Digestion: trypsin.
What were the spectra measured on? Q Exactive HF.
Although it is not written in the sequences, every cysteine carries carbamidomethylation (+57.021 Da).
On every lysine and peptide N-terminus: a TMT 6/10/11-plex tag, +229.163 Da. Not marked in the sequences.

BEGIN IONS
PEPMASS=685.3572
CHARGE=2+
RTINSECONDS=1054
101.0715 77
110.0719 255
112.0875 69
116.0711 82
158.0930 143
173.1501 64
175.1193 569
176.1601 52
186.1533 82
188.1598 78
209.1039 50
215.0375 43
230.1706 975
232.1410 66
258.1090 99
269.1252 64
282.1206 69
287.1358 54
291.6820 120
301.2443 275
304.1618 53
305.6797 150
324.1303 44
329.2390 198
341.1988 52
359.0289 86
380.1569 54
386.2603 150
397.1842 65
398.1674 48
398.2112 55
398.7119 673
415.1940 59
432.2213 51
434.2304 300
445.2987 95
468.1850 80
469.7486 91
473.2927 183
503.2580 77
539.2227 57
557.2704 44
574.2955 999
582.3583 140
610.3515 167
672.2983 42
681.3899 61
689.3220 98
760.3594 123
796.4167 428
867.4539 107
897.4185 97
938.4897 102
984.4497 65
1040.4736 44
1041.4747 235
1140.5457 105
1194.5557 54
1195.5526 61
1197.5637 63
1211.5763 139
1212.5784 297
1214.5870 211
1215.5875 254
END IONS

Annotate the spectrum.
175.12 y1 | 304.16 y2 | 432.22 y3 | 503.26 y4 | 574.30 y5 | 689.32 y6 | 760.36 y7 | 897.42 y8 | 984.45 y9 | 1041.47 y10 | 329.24 b1 | 386.26 b2 | 473.29 b3 | 610.35 b4 | 681.39 b5 | 341.20 b5++ | 796.42 b6 | 398.71 b6++ | 867.45 b7 | 434.23 b7++ | 938.49 b8 | 469.75 b8++ | 158.09 y1-NH3 | 287.14 y2-NH3 | 415.19 y3-NH3 | 557.27 y5-NH3 | 672.30 y6-NH3 | 301.24 a1 | 445.30 a3 | 582.36 a4 | 209.10 internal-HA | 258.11 internal-QE | 282.12 internal-GSH | 324.13 internal-HAD | 101.07 imm Q | 110.07 imm H | 112.09 imm R-NH3 | 230.17 whole tag

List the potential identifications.
1) VGSHADAAQER, 0.99

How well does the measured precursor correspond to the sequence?
Computed m/z 685.3547, giving +3.6 ppm error.

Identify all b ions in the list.
b1, b2, b3, b4, b5, b6, b7 and b8.